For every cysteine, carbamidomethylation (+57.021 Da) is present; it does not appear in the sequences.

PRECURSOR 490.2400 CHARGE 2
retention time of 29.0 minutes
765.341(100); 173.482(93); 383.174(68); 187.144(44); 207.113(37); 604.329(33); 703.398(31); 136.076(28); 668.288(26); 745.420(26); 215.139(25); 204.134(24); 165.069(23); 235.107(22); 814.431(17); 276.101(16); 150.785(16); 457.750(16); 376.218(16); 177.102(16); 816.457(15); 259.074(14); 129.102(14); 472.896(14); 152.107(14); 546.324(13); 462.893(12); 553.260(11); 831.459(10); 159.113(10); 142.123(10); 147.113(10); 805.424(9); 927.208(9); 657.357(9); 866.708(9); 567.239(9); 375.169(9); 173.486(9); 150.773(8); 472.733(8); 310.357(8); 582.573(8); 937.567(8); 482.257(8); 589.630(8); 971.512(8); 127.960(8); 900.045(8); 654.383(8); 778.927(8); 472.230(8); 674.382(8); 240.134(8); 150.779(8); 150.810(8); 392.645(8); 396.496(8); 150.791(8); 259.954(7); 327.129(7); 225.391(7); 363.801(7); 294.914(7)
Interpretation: LTPDNYEK [0.99]
Monoisotopic mass: 978.4658 Da
Backbone bonds with an ion: 4 of 7
Peak labels: {"y1-H2O": 129.102, "immonium Y": 136.076, "y1": 147.113, "a2": 187.144, "b2": 215.139, "internal PDN": 327.129, "y6++": 383.174, "y4": 553.260, "y5": 668.288, "y6": 765.341}
Apparently also in the isolation window: M(+15.99)QVLDTAGK, charge 2, m/z 489.75; its peaks: y2 204.134, b2 276.101, b3 375.169, y4 376.218, y6 604.329, y7 703.398, y8 831.459

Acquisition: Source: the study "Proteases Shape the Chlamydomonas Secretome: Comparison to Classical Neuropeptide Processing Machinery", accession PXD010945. Sample organism: Chlamydomonas reinhardtii. Sample details: material: soluble secretome of mating gametes; extract: SDS-PAGE gel slice, tryptic digest. Peptides were produced with trypsin as the protease. Instrument: Orbitrap Fusion (fragmentation by HCD).